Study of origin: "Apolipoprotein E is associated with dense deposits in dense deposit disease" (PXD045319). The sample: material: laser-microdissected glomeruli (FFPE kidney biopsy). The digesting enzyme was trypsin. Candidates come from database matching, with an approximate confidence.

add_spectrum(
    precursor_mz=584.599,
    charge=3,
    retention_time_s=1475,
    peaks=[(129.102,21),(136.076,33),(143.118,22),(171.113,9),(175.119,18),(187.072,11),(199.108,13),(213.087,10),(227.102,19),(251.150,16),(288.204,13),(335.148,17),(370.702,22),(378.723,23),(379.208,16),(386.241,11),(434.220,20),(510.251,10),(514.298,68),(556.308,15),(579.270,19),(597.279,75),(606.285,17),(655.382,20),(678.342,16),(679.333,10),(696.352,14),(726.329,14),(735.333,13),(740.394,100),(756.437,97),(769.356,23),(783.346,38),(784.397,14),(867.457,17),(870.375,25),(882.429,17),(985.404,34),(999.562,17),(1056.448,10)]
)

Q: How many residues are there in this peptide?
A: Peptide length = 15 residues.

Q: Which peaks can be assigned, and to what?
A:
136.076,imm Y
143.118,VA-CO internal
171.113,VA internal
175.119,y1
187.072,AD internal
251.150,b2
335.148,y2
379.208,b3
434.220,y3
510.251,b4
579.270,b5-H2O
597.279,b5
678.342,b6-H2O
679.333,b6-NH3
696.352,b6
726.329,y5
783.346,y6
870.375,y7
882.429,b8
985.404,y8
1056.448,y9

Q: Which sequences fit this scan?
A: {"LHQMSVADSGEYVC(cam)R": "99%"}